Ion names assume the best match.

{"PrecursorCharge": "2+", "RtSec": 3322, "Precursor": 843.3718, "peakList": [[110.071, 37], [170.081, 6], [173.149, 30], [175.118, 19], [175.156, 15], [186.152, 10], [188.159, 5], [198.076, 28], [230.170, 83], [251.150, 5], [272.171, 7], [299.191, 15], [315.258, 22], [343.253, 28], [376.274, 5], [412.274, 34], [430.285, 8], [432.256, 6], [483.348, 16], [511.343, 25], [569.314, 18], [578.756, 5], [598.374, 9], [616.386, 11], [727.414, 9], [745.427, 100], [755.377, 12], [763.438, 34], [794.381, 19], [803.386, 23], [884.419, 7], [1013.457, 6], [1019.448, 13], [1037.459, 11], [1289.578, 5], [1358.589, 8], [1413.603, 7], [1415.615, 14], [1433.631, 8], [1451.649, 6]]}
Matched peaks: 110.071 = immonium H, 175.118 = y1, 230.170 = intact tag, 432.256 = y4, 569.314 = y5, 578.756 = b8-H3PO4++, 755.377 = y7, 794.381 = precursor-H3PO4++, 884.419 = y8, 1013.457 = y9, 1019.448 = b7-H3PO4, 1289.578 = y11
Candidates: {"[TMT6plex]-S[Phospho]FEEEGEHLGSR": "near certain"}
Mods: a TMT 6/10/11-plex tag on the N-terminus and phosphorylation on S1
Chemical formula: C65[13C]4H106N18[15N]O28P
Share of listed intensity explained: 32%
Bonds covered: 7 of 11
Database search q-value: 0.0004
Protein match: Oxysterol-binding protein-related protein 1 (OSBPL1A, Q9BXW6)

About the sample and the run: Source organism: Homo sapiens. Experimental condition: material: biliary tract cancer cells; strain: KKU-100; time: 15 min; extract: Fe(III)-IMAC phosphopeptide enrichment. The proteins underwent trypsin digestion. MS/MS acquired on Q Exactive.